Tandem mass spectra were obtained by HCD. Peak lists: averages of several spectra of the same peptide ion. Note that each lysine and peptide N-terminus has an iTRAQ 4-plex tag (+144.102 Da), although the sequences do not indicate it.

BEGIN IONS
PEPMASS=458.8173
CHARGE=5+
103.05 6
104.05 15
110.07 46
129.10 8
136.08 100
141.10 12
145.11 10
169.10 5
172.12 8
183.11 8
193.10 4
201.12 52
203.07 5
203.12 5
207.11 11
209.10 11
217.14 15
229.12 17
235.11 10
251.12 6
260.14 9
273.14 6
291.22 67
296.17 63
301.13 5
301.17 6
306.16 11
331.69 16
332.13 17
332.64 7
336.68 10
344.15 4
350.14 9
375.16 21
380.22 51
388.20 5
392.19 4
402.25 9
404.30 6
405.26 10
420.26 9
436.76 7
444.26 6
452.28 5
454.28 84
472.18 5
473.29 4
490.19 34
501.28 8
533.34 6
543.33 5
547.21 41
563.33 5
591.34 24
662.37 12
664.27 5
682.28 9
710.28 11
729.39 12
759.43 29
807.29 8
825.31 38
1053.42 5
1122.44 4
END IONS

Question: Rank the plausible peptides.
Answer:
#1 DDDGYDLDSFMIPAHYK (0.99)

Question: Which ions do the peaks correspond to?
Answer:
y_1: 291.22
y_2: 454.28
y_3: 591.34
y_3^2: 296.17
y_4: 662.37
y_4^2: 331.69
y_5: 759.43
y_5^2: 380.22
y_6^2: 436.76
b_1: 260.14
b_2: 375.16
b_3: 490.19
b_4: 547.21
b_5: 710.28
b_6: 825.31
b_8: 1053.42
b_3-18: 472.18
b_6-18: 807.29
b_9-18: 1122.44
a_5: 682.28
int PA-28: 141.10
int PA: 169.10
int DL-28: 201.12
int DS: 203.07
int SF-28: 207.11
int AH: 209.10
int DL: 229.12
int SF: 235.11
int HY-28: 273.14
int HY: 301.13
int PAH: 306.16
int DSF-18: 332.13
int DLD: 344.15
int DSF: 350.14
immonium M: 104.05
immonium H: 110.07
immonium Y: 136.08
tag ion: 145.11

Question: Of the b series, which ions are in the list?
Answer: b1, b2, b3, b4, b5, b6 and b8.

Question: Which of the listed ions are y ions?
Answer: y1, y2, y3, y4, y5 and y6.